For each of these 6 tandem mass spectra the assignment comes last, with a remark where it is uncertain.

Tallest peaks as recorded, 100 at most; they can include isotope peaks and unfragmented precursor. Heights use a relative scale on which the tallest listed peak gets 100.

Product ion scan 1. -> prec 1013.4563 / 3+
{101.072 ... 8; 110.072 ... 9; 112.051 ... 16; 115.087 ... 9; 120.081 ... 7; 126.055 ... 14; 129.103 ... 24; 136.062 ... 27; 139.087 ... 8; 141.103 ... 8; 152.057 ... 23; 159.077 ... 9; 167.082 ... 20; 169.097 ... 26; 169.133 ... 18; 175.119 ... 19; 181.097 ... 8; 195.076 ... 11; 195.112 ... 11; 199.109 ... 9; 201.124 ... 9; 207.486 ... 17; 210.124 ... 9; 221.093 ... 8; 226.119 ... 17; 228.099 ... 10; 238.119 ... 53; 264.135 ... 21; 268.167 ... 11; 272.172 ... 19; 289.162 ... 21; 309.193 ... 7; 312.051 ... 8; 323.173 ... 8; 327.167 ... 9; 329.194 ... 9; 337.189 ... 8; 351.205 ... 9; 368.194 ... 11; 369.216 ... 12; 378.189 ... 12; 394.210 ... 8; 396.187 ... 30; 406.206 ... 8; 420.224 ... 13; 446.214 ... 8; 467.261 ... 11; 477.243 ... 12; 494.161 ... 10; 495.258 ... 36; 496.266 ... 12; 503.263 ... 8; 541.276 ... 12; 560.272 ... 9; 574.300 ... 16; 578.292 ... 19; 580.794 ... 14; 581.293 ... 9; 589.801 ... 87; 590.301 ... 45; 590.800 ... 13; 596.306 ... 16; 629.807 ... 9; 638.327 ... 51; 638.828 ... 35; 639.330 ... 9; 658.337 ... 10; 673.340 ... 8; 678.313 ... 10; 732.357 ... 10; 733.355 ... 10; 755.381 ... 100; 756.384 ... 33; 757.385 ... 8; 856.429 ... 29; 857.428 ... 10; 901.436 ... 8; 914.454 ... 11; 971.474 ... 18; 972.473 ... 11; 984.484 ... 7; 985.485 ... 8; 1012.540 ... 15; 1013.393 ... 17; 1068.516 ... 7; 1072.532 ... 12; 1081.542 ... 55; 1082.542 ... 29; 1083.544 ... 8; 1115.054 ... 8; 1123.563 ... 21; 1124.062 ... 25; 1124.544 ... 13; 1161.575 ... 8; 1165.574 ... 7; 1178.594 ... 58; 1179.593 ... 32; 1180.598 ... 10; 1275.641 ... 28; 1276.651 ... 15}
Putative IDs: no peptide assigned

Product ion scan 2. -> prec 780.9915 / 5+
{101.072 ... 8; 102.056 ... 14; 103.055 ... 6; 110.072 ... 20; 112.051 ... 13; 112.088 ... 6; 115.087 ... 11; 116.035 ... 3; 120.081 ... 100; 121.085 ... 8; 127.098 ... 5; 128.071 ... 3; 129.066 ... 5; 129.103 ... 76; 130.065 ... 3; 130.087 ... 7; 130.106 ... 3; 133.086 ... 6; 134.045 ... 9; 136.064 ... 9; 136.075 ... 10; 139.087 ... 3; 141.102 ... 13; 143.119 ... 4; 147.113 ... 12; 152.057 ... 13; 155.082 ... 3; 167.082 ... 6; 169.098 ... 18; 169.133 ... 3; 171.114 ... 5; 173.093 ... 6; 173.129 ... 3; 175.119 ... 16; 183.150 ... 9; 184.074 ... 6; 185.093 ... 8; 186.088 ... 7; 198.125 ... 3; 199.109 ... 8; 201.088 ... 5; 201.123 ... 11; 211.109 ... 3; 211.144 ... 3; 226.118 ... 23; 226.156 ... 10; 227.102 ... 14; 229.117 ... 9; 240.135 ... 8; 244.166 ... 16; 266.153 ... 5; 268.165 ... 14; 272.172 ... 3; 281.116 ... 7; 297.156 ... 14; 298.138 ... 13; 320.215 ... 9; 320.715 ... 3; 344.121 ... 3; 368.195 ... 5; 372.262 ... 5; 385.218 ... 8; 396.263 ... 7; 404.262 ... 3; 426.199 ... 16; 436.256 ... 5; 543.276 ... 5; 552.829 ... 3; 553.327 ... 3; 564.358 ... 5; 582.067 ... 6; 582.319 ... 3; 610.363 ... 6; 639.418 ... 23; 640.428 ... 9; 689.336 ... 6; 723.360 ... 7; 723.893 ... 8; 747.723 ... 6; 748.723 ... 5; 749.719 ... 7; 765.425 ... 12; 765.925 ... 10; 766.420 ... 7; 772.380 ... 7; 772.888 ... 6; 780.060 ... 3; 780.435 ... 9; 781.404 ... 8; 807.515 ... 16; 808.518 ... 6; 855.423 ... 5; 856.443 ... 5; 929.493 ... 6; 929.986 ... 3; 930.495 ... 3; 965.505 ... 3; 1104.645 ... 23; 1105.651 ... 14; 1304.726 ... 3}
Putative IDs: no reliable match

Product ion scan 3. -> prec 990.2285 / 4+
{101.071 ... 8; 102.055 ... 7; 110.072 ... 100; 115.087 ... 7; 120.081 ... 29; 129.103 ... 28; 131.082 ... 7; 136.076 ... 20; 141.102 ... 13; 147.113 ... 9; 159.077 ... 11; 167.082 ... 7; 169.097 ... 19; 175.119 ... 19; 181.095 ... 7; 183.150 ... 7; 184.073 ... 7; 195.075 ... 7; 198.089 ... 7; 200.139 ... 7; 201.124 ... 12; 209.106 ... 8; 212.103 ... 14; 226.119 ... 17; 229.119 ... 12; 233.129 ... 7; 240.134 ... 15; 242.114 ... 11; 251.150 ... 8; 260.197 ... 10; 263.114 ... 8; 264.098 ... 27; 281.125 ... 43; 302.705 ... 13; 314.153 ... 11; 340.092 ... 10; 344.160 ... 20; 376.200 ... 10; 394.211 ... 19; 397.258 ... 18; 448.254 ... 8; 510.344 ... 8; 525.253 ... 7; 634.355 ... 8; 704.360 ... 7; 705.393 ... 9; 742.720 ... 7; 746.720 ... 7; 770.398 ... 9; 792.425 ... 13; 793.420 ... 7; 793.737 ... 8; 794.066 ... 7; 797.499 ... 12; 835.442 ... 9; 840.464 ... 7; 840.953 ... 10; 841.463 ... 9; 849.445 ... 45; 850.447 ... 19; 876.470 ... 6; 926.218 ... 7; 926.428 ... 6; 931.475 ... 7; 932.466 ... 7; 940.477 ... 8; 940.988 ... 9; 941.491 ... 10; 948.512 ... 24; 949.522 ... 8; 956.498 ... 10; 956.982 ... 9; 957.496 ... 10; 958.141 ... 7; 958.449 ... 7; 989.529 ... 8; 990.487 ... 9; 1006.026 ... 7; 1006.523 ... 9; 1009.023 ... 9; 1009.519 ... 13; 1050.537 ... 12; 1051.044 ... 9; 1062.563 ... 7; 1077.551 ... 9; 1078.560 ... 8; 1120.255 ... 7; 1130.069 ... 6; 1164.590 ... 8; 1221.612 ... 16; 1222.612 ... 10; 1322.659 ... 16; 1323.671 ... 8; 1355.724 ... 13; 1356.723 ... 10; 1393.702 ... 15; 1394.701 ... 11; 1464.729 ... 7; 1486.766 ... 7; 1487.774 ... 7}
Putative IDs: unknown

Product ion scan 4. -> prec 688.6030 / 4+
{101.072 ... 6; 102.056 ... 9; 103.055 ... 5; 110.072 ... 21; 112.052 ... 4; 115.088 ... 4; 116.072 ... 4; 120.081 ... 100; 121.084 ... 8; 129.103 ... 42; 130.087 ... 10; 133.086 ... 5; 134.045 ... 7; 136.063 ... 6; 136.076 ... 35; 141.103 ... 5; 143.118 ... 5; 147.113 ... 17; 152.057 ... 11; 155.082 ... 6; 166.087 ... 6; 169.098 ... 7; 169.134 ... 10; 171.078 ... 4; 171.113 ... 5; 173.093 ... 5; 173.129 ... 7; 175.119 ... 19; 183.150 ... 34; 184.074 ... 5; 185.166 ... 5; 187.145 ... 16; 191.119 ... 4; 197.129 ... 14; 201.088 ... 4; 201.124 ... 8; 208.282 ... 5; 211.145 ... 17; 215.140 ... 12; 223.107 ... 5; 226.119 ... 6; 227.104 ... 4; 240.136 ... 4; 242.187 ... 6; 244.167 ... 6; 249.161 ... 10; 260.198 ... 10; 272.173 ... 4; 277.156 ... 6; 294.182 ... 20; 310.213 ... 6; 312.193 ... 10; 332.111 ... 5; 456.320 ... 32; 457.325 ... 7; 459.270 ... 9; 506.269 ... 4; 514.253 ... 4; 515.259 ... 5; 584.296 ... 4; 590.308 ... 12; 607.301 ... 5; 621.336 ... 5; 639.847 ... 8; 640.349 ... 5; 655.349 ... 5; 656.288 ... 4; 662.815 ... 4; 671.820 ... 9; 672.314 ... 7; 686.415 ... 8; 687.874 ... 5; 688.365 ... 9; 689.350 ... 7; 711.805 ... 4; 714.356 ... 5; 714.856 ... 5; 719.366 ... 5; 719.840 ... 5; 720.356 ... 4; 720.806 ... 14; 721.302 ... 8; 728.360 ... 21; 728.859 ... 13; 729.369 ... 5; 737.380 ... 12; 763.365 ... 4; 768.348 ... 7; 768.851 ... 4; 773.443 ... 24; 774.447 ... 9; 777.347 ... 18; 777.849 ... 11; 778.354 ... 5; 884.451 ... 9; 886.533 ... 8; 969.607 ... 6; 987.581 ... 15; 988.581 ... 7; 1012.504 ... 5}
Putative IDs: no peptide assigned

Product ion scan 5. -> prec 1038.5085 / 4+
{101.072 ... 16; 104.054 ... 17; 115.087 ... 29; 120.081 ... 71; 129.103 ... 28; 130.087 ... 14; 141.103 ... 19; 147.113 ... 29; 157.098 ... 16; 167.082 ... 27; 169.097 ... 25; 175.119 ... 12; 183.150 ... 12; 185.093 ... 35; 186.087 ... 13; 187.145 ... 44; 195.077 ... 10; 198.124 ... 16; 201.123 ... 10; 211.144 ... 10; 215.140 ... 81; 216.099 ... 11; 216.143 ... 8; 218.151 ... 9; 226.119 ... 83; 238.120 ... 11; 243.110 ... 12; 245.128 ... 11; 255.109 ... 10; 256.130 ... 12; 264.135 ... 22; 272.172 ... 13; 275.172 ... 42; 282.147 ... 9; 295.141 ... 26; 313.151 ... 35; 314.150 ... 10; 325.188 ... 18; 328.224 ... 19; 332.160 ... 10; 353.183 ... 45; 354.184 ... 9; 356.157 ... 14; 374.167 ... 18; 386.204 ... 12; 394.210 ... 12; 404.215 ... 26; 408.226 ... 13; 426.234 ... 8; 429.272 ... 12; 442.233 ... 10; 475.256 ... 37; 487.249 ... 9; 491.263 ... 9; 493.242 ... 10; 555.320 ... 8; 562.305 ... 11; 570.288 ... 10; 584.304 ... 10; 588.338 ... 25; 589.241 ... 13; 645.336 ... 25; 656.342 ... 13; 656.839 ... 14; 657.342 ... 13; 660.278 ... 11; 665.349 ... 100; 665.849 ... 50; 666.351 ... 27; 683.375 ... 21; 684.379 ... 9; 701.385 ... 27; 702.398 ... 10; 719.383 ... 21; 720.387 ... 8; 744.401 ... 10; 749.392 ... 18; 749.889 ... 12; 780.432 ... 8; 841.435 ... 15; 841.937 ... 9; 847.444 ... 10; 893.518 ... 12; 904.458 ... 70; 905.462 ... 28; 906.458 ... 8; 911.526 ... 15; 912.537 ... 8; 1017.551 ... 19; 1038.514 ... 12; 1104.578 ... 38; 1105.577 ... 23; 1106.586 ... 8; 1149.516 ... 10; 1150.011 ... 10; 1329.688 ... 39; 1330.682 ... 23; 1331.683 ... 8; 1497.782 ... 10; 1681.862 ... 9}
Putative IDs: unknown

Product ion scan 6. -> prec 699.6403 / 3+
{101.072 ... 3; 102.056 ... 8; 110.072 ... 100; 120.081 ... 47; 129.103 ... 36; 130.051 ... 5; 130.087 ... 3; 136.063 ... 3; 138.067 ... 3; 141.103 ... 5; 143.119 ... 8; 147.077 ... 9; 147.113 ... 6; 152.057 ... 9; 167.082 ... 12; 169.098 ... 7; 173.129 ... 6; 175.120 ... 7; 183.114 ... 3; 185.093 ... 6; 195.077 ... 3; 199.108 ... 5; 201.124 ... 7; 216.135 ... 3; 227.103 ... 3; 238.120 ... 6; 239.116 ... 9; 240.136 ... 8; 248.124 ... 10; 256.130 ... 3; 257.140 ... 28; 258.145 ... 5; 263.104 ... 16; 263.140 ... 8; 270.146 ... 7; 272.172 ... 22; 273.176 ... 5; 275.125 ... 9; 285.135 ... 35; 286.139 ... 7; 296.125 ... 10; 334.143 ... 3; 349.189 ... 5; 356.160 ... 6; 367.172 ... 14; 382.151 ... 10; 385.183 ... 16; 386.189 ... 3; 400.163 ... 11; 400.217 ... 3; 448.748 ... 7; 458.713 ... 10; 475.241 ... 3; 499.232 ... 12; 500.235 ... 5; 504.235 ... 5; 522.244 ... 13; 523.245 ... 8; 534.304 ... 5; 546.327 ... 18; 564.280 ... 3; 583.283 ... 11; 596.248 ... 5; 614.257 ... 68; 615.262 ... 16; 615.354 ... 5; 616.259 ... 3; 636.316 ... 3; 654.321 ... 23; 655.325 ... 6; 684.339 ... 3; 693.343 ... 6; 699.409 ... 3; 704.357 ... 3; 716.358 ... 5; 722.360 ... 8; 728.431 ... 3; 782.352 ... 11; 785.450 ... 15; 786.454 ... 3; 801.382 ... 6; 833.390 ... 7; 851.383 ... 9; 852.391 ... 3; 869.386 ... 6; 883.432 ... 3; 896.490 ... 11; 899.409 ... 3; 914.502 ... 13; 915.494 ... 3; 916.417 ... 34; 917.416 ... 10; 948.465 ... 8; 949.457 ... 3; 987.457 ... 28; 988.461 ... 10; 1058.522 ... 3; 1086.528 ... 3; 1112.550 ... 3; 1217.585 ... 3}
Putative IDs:
#1 HFDVDPASLS[Phospho]PESIHHTQ [good]
Fragment assignments:
* 147.077 = y1
* 248.124 = y2
* 385.183 = y3
* 522.244 = y4
* 722.360 = y6
* 948.465 = y8
* 285.135 = b2
* 400.163 = b3
* 499.232 = b4
* 614.257 = b5
* 356.160 = b6(2+)
* 782.352 = b7
* 869.386 = b8
* 130.051 = y1-NH3
* 367.172 = y3-H2O
* 504.235 = y4-H2O
* 704.357 = y6-H2O
* 833.390 = y7-H2O
* 1217.585 = y11-H3PO4
* 693.343 = y13-H3PO4(2+)
* 382.151 = b3-H2O
* 596.248 = b5-H2O
* 257.140 = a2
* 141.103 = PA-CO internal
* 169.098 = PA internal
* 173.129 = SL-CO internal
* 183.114 = SL-H2O internal
* 199.108 = PE-CO internal
* 201.124 = SL internal
* 227.103 = PE internal
* 238.120 = PAS-H2O internal
* 239.116 = HT internal
* 256.130 = PAS internal
* 263.104 = FD internal
* 275.125 = HH internal
* 475.241 = SIHH internal
* 564.280 = PESIH internal
* 101.072 = Imm-Q
* 102.056 = Imm-E
* 110.072 = Imm-H
* 120.081 = Imm-F
* 258.145 = a2 13C
* 286.139 = b2 13C
* 386.189 = y3 13C
* 500.235 = b4 13C
* 523.245 = y4 13C
* 615.262 = b5 13C
* 616.259 = b5 13C2
* 949.457 = y8 13C

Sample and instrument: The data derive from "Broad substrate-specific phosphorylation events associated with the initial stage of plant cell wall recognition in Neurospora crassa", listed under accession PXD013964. In terms of species, the sample is from Neurospora crassa. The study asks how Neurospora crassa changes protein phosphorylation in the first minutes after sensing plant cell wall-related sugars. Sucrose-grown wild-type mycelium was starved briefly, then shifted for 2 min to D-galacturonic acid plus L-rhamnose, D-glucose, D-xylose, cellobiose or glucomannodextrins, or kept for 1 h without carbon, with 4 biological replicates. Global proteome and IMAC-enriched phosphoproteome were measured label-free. Which instrument? Q Exactive.